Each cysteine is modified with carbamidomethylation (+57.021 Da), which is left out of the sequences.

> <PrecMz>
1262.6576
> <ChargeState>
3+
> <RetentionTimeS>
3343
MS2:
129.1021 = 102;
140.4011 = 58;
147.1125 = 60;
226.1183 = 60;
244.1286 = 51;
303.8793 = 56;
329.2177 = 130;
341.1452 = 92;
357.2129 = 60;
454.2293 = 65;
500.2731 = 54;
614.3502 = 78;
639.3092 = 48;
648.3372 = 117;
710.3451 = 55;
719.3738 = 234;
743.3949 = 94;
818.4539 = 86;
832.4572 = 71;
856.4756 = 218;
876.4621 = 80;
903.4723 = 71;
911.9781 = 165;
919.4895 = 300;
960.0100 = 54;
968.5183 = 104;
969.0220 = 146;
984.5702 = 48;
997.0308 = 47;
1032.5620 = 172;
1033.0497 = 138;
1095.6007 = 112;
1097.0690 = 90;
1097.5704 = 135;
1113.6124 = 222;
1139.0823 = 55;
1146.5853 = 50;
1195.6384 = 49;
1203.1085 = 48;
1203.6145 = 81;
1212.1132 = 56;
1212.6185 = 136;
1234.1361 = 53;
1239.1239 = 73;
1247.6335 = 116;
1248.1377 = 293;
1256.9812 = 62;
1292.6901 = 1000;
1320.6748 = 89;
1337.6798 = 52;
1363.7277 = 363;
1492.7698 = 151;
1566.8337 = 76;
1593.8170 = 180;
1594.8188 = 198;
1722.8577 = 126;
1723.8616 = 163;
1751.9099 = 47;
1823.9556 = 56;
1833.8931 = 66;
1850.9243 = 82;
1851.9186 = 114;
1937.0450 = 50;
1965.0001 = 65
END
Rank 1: VSGIKEEIKEPENINAALQETEAPYISIACDLIK
Confidence in the match: 99%
Modified residues: only the fixed ones
Formula: C166H273N41O57S
Matched intensity: 87%
Cleavages seen: 22 of 33
Protein match: Reticulon-4 (RTN4, Q9NQC3)
Protein positions: 670-703
Fragment matches: 147.1125 [y1], 648.3372 [y5], 719.3738 [y6], 832.4572 [y7], 919.4895 [y8], 1195.6384 [y10], 1292.6901 [y11], 1363.7277 [y12], 1492.7698 [y13], 1593.8170 [y14], 1722.8577 [y15], 1850.9243 [y16], 244.1286 [b3], 357.2129 [b4], 614.3502 [b6], 743.3949 [b7], 856.4756 [b8], 984.5702 [b9], 1113.6124 [b10], 1566.8337 [b14], 1751.9099 [b16], 876.4621 [b16^2+], 911.9781 [b17^2+], 968.5183 [b18^2+], 1097.0690 [b20^2+], 1212.1132 [b22^2+], 1247.6335 [b23^2+], 129.1021 [y1-H2O], 1833.8931 [y16-NH3], 226.1183 [b3-H2O], 1095.6007 [b10-H2O], 903.4723 [b17-NH3^2+], 960.0100 [b18-NH3^2+], 1139.0823 [b21-NH3^2+], 1203.1085 [b22-H2O^2+], 1239.1239 [b23-NH3^2+], 329.2177 [a4], 1256.9812 [prec-NH3^3+], 341.1452 [internal PEN], 454.2293 [internal PENI], 500.2731 [internal IKEE], 639.3092 [internal PENINA], 969.0220 [b18^2+ 13C], 1097.5704 [b20^2+ 13C], 1203.6145 [b22-H2O^2+ 13C], 1212.6185 [b22^2+ 13C], 1248.1377 [b23^2+ 13C], 1594.8188 [y14 13C], 1723.8616 [y15 13C], 1851.9186 [y16 13C]

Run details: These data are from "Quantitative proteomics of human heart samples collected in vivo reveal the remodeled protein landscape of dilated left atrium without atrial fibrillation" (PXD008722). Sample: Homo sapiens. Conditions of this sample: material: right atrium biopsy; clinical group: mitral valve regurgitation; fraction: 9. Digestion protease: trypsin. Instrument: Q Exactive, HCD.